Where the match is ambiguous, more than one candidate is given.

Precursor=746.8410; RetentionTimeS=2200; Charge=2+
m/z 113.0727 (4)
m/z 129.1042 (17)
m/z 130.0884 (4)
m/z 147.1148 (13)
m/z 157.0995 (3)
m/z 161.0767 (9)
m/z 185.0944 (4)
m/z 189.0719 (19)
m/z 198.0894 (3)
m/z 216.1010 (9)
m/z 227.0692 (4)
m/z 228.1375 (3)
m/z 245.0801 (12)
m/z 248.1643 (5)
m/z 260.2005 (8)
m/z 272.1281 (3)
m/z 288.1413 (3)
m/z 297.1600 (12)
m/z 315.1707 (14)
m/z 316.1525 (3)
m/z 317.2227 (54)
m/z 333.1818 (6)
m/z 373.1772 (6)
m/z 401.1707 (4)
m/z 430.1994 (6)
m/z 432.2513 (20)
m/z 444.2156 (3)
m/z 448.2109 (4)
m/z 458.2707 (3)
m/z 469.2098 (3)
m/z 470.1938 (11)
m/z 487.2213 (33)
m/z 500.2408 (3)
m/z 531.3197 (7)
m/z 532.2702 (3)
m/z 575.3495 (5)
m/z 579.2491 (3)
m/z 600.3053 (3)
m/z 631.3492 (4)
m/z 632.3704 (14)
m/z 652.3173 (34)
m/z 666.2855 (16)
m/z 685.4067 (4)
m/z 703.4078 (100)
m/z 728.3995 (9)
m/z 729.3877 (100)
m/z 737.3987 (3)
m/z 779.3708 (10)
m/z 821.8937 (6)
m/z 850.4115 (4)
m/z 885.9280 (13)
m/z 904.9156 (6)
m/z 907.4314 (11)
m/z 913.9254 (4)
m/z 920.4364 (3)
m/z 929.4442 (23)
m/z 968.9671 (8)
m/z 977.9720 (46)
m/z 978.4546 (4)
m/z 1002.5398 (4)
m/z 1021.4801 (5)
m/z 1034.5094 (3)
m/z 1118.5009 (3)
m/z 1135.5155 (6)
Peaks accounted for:
| m/z | ion |
|---|---|
| 147.1148 | y1+ +K |
| 333.1818 | y3+ +GE |
| 448.2109 | y4+ +N[Deamidated] |
| 579.2491 | y5+ +M |
| 666.2855 | y6+ +S |
| 779.3708 | y7+ +I |
| 850.4115 | y8+ +A |
| 907.4314 | y9+ +G |
| 1021.4801 | y10+ +N |
| 1135.5155 | y11+ +N |
| 245.0801 | b2+ +ED |
| 129.1042 | y1-H2O+ |
| 130.0884 | y1-NH3+ |
| 315.1707 | y3-H2O+ |
| 316.1525 | y3-NH3+ |
| 430.1994 | y4-H2O+ |
| 1118.5009 | y11-NH3+ |
| 227.0692 | b2-H2O+ |
Possible sequences:
1. EDINNGAISMN[Deamidated]GEK (99%)
Mods: deamidation on N11
Formula: C59H97N17O26S
Error: +10.9 ppm
Explained intensity: 18%
Bonds covered: 11 of 13
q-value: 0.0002
Taxon: Carnobacterium divergens
Neutral mass: 1491.667 Da
Order not shown by the fragments: E1-D2, G12-E13

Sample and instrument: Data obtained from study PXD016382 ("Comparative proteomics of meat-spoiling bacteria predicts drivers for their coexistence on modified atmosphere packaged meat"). Sample details: material: bacterial cells; medium: meat simulation medium; time: exponential growth phase. The digest was prepared with trypsin. The mass spectrometer used was Q Exactive HF-X, with HCD as the fragmentation method.